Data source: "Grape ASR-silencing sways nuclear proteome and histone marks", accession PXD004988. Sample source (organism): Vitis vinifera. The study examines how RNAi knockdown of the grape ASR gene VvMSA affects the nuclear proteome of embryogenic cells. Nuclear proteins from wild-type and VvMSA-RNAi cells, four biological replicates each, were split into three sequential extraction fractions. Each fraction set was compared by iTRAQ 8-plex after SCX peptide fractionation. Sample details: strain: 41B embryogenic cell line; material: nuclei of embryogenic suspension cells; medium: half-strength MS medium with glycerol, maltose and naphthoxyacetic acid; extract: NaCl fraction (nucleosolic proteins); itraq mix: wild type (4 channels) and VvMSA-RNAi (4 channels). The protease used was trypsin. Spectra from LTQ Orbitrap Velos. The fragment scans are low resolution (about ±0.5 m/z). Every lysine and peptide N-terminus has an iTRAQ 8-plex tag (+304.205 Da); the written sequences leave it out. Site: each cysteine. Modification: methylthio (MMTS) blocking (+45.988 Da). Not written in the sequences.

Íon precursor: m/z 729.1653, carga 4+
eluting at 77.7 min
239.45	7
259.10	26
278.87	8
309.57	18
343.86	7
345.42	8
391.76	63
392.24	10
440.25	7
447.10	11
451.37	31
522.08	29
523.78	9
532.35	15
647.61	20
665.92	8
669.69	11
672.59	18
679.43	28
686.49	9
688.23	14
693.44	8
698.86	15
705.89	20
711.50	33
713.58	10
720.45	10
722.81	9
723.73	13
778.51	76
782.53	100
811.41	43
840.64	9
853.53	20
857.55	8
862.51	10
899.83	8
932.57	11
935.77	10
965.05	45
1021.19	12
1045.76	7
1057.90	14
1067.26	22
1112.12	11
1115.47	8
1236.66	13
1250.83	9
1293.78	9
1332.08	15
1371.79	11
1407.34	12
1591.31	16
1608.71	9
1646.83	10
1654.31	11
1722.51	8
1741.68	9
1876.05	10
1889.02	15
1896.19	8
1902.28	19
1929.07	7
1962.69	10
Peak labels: 451.37 y1; 782.53 y4; 391.76 y4++; 853.53 y5; 705.89 y11++; 811.41 y13++; 532.35 b3; 679.43 b4; 778.51 b5; 932.57 b7; 1045.76 b8; 1293.78 b10; 647.61 b10++; 1115.47 b20++; 857.55 b6-H2O; 1057.90 b19-H2O++
Matches:
#1 GAVFVPGLFTPISAANDVAPYAK [secure]
PTMs: only the fixed ones
Precursor mass error: +2.0 ppm
Matched intensity: 43%
Bond coverage: 11 of 22
Protein match: Uncharacterized protein (VitviT2T_014633, A0ABY9CL32)
Residues: 33-55
Neutral mass: 2912.632 Da
Residues the ladder does not order: G1-V3, P6-G7, F9-T10, P11-I12, S13-V18, Y21-A22